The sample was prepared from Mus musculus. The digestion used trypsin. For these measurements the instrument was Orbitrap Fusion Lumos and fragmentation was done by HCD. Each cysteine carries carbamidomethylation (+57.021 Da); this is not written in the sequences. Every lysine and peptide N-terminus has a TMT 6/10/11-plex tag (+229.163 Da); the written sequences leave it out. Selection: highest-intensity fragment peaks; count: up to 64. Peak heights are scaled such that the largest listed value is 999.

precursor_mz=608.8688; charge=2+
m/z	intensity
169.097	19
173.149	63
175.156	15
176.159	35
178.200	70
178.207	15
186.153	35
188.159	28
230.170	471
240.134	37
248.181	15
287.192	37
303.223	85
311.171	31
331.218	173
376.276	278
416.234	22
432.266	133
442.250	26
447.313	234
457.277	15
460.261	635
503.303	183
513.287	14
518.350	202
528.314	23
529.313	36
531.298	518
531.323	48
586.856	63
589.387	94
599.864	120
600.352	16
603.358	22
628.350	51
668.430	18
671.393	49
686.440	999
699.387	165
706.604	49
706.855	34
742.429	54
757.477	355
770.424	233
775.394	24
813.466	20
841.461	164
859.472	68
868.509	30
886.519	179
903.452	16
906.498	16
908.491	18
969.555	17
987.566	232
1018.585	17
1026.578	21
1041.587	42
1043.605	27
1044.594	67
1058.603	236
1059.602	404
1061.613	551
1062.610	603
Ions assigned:
  686.440 y5
  460.261 b2
  531.298 b3
  230.170 cleaved tag
  757.477 y6
  376.276 y1
  447.313 y2
  770.424 b6
  518.350 y3
  503.303 a3
  886.519 y7
  331.218 b1
  699.387 b5
  841.461 b7
  432.266 a2
  599.864 prec-H2O²⁺
  589.387 y4
  303.223 a1
  742.429 a6
  628.350 b4
  671.393 a5
  240.134 APA internal
  311.171 APAA internal
  868.509 y7-H2O
  442.250 b2-H2O
  813.466 a7
  169.097 AP internal
  600.352 prec-NH3²⁺
  513.287 b3-H2O
Top candidate: TEAPAAAK
Assignment confidence: firm, 99%
Modifications: only the fixed ones
Elemental formula: C48[13C]8H95N11[15N]2O16
Calculated mass: 1215.7229 Da
Error: +0.1 ppm
Bond coverage: 7 of 7
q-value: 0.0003
Protein match: Vesicle-associated membrane protein-associated protein B (Vapb, Q9QY76)
Residues: 148-155
Organism: Mus musculus